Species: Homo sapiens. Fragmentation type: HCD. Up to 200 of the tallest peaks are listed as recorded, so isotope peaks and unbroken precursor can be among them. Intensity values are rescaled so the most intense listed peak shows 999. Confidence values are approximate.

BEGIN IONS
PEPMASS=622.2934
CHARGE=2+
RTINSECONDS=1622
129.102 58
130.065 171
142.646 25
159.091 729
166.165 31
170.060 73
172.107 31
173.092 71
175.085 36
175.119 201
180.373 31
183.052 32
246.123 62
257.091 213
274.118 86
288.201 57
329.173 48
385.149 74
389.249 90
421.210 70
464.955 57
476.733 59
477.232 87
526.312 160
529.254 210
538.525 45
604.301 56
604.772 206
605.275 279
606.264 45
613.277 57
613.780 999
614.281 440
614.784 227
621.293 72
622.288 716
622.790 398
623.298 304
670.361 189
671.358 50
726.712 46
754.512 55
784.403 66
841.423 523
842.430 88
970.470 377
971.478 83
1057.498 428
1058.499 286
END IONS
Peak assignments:
| m/z | ion |
|---|---|
| 613.780 | precursor-17^2 |
| 159.091 | imm(W) |
| 622.288 | precursor^2 |
| 841.423 | y8 |
| 614.281 | precursor-17^2 13C |
| 1057.498 | y10 |
| 622.790 | precursor^2 13C |
| 970.470 | y9 |
| 1058.499 | y10 13C |
| 614.784 | precursor-17^2 13C2 |
| 529.254 | y10^2 |
| 175.119 | y1 |
| 670.361 | y6 |
| 526.312 | y4 |
| 389.249 | y3 |
| 842.430 | y8 13C |
| 274.118 | b2 |
| 971.478 | y9 13C |
| 385.149 | b3-18 |
| 784.403 | y7 |
| 246.123 | a2 |
| 476.733 | y9-18^2 |
| 288.201 | y2 |
First choice: WSEGNGSHTIR [confident]
Modifications: none | Formula: C52H78N18O18 | Theoretical neutral mass: 1242.5741 Da | Protein: Staphylococcal nuclease domain-containing protein 1 (SND1, Q7KZF4) | Organism: Homo sapiens | Observed mass: 1242.572 Da